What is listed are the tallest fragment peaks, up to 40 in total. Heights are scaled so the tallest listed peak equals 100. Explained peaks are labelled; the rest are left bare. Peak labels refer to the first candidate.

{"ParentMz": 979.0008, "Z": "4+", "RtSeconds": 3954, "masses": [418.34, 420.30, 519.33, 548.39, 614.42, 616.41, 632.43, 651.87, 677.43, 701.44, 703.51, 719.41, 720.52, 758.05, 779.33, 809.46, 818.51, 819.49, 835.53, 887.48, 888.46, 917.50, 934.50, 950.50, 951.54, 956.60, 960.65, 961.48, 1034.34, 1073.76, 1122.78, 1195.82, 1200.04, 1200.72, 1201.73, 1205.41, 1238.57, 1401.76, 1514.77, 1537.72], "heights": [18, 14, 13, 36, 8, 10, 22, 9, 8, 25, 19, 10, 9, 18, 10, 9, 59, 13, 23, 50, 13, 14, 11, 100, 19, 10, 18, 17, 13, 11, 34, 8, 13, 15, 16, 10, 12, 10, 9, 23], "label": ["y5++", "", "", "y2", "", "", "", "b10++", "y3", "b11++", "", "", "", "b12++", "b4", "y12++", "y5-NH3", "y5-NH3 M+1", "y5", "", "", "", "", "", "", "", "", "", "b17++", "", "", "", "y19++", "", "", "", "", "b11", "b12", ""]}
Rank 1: (tmtpro)-EC(cam)GQPAGQVAVLPEVQVTQNPANEQESAEPK(tmtpro)
How sure: 90%
Also possible: n/a
Chemical formula: C154[13C]14H272N42[15N]4O58S | Theoretical neutral mass: 3911.9820 Da | Mass error: -2.0 ppm | Bonds covered: 9 of 30 | Protein match: Histone-lysine N-methyltransferase 2A (KMT2A, Q03164) | Species: Homo sapiens | Neutral mass: 3911.974 Da

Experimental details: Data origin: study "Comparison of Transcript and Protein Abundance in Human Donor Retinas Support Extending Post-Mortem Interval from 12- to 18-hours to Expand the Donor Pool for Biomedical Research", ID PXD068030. The biological source of the sample is Homo sapiens. The proteins underwent trypsin digestion. Instrument = Orbitrap Eclipse; fragmentation = CID. Fragments were measured at unit resolution, so match them within 0.5 m/z.